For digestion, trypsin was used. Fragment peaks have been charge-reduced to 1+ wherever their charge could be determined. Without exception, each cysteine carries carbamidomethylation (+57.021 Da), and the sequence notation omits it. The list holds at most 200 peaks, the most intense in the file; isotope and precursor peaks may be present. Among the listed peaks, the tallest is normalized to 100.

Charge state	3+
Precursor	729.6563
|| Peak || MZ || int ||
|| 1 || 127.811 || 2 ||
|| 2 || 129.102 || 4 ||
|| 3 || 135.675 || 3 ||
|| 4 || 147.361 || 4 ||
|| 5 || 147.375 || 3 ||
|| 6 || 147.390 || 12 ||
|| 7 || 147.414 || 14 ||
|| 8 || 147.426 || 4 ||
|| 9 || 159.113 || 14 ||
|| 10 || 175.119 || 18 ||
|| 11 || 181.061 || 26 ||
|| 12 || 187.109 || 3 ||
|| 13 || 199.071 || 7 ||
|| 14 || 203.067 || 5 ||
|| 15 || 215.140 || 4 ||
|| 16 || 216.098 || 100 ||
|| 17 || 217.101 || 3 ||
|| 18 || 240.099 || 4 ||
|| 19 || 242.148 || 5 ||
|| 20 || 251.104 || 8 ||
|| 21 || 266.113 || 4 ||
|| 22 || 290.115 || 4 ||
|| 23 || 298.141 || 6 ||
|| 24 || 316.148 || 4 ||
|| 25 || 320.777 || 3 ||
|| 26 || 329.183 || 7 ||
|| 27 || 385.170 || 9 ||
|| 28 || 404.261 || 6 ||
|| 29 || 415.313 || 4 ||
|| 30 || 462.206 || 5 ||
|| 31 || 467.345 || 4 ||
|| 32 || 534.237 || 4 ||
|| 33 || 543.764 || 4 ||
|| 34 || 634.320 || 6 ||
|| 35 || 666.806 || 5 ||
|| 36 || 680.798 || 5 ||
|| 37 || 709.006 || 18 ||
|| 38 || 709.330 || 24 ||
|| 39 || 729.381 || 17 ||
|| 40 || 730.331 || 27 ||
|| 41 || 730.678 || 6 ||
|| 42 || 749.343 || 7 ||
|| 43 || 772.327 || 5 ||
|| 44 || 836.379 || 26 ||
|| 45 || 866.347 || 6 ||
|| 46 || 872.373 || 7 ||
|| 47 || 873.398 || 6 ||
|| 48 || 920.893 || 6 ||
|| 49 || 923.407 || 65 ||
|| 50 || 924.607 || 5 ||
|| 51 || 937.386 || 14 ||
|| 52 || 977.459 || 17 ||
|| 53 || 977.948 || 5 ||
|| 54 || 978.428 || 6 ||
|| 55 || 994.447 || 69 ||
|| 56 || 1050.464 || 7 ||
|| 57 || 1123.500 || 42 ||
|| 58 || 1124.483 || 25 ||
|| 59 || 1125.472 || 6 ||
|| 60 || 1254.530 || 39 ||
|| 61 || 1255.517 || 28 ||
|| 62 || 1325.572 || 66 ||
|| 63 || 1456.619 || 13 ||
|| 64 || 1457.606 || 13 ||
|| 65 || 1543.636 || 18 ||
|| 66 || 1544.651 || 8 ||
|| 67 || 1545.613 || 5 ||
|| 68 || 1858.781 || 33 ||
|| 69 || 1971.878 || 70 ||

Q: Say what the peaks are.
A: 175.119 y1 | 404.261 y3 | 634.320 y5 | 749.343 y6 | 836.379 y7 | 923.407 y8 | 462.206 y8++ | 994.447 y9 | 1123.500 y10 | 1254.530 y11 | 1325.572 y12 | 1456.619 y13 | 1543.636 y14 | 772.327 y14++ | 872.373 y16++ | 1858.781 y17 | 1971.878 y18 | 1050.464 y19++ | 216.098 b2 | 329.183 b3 | 920.893 y17-H2O++ | 199.071 b2-NH3 | 203.067 int N(deam)S | 290.115 int SMA | 217.101 b2 isotope | 1544.651 y14 isotope

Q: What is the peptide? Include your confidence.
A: SQLN(deam)SLSMAMEASSDDDTKR
How sure: 99%

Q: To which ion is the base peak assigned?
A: Peak m/z 216.098 -> b2: the first 2 residues (SQ), charge 1+.

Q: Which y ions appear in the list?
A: y1, y3, y5, y6, y7, y8, y9, y10, y11, y12, y13, y14, y16, y17, y18 and y19.

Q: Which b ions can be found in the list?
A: b2 and b3.

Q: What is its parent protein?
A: Immunoglobulin-binding protein 1 (LOC113496598, A0A7E5VU46, Trichoplusia ni), residues 170 to 189.